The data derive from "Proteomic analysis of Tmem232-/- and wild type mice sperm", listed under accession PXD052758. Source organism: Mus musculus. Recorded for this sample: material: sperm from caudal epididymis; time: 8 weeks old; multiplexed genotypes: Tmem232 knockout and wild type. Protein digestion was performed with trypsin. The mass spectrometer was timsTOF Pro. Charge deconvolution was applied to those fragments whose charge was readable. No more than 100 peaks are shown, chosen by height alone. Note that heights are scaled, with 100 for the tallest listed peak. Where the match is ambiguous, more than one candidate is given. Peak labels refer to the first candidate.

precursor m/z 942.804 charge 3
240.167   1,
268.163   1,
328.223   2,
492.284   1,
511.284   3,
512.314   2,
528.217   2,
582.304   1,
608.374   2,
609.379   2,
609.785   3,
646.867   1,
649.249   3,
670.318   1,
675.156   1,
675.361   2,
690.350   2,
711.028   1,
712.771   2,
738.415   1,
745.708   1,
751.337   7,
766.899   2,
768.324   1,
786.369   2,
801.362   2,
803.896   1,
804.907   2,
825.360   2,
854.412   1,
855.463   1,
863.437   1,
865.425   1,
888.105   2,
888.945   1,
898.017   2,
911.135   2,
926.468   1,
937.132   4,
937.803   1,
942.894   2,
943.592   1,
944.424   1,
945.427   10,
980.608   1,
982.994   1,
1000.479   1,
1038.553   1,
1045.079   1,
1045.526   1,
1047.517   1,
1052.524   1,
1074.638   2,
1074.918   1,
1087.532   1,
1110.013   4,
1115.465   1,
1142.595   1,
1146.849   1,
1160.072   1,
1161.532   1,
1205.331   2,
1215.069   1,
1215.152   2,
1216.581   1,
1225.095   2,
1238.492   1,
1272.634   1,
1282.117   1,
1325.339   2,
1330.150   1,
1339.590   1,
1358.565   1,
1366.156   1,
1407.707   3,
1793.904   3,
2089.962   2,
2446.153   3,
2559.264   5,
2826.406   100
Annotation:
751.34: y6
766.90: y13++
2089.96: y17
1110.01: y18++ +E
2446.15: y20 +QV
2559.26: y21 +L
268.16: b3 +PAV
608.37: b6 +LQV
1407.71: b12
803.90: b14++ +AQ
1038.55: b18++
1142.60: b20++ +AH
1215.07: y20-NH3++
492.28: b5-NH3
1282.12: b22-H2O++
240.17: a3
937.13: prec-NH3+++
2826.41: prec
Peptide call: PAVLQVEC[Carbamidomethyl]HPYLAQNELIAHC[Carbamidomethyl]HAR 85%
PTMs: carbamidomethylation on C8 and carbamidomethylation on C21; Chemical formula: C123H192N38O35S2; Matched intensity: 59%; Neutral mass: 2825.390 Da; Residues whose order the peaks leave open: P1-V3, Q5-V6, C8-Y11, A13-Q14, N15-I18, A19-H20, C21-R24